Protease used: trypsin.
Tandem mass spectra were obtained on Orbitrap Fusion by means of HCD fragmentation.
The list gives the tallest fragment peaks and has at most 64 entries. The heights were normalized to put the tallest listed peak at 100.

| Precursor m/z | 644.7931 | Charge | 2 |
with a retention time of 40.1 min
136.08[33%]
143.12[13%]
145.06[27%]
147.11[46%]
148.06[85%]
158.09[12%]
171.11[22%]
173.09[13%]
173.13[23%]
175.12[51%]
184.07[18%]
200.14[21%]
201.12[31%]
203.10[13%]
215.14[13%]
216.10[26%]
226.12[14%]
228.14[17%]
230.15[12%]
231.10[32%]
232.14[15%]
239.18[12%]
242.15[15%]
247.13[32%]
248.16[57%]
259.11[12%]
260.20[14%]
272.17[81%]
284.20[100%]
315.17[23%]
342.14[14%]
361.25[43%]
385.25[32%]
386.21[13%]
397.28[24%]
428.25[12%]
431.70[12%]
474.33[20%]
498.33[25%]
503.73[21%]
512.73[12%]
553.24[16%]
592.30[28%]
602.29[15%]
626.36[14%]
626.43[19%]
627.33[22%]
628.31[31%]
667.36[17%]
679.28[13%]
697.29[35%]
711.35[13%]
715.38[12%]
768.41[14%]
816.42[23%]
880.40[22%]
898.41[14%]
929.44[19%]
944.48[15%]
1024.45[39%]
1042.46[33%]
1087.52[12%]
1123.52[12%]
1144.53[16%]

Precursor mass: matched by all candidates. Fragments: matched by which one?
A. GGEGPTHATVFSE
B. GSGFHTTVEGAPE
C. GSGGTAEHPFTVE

Chosen: C (GSGGTAEHPFTVE).

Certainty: 0.99
Ions assigned:
ion	m/z
y1	148.06
y2	247.13
y5	592.30
y8	929.44
y10	1087.52
y11	1144.53
b2	145.06
b4	259.11
b8	697.29
b11	1042.46
y6-H2O	711.35
b3-H2O	184.07
b5-H2O	342.14
b8-H2O	679.28
b11-H2O	1024.45
b11-H2O(2+)	512.73
b12-H2O	1123.52
internal GGT	216.10